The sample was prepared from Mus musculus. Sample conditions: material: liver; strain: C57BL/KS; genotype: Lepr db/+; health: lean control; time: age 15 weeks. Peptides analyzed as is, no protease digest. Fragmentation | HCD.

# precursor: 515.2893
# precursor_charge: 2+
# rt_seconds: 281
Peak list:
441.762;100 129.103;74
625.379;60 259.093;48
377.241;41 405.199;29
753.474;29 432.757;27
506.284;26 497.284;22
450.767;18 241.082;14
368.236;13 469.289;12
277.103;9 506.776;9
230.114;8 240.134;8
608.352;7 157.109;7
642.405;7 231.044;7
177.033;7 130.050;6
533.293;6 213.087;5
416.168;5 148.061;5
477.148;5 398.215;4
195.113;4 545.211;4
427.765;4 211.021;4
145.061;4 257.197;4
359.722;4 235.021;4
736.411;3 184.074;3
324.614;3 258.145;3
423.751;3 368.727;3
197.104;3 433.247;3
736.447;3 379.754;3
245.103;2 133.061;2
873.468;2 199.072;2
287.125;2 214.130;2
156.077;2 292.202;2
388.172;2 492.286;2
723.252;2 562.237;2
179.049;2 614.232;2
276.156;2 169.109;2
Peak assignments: 148.061 = y1 +E, 277.103 = y2 +E, 405.199 = y3 +K, 533.293 = y4 +K, 873.468 = y8, 214.130 = b2 +RG, 398.215 = b4 +PS, 497.284 = b5 +V, 625.379 = b6 +K, 753.474 = b7 +K, 377.241 = b7 2+, 441.762 = b8 2+ +E, 130.050 = y1-H2O, 259.093 = y2-H2O, 388.172 = y3-NH3, 258.145 = y4-H2O 2+, 197.104 = b2-NH3, 608.352 = b6-NH3, 736.447 = b7-NH3, 368.236 = b7-H2O 2+, 368.727 = b7-NH3 2+, 432.757 = b8-H2O 2+, 433.247 = b8-NH3 2+, 469.289 = a5, 506.284 = p-H2O 2+, 506.776 = p-NH3 2+, 257.197 = internal KK
Top hit: RGPSVKKEE, confident
Molecular formula: C43H76N14O15
Calculated mass: 1028.5615 Da
Explained intensity: 67%
Bonds covered: 7 of 8
Measured neutral mass: 1028.564 Da
Order not fixed by the main ion series: P3-S4